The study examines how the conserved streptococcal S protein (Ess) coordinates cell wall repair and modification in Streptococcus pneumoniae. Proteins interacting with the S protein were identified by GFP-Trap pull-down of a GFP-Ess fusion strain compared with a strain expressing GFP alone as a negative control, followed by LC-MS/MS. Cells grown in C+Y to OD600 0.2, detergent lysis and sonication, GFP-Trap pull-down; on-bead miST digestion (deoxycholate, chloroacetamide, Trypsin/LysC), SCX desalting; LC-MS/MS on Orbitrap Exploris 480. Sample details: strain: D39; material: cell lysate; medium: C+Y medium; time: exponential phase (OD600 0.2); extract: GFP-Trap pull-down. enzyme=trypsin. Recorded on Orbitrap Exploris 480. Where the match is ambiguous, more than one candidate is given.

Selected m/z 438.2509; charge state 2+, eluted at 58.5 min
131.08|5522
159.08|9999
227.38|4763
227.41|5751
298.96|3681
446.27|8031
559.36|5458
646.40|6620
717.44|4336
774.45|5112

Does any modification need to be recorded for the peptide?
No reportable modification.

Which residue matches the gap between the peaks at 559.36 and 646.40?
Measured gap 87.04 versus residue mass 87.03: a match to serine (S).

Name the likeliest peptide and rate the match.
TGASLSALR (prob. 0.99)

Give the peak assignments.
b_2: 159.08
y_4: 446.27
y_6: 646.40
a_2: 131.08
y_5: 559.36
y_8: 774.45
y_7: 717.44

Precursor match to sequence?
Using the theoretical m/z of 438.2509, one obtains an error of 0.0 ppm.

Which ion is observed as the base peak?
mz=159.08; ion=b_2; description=the first 2 residues (TG), charge 1+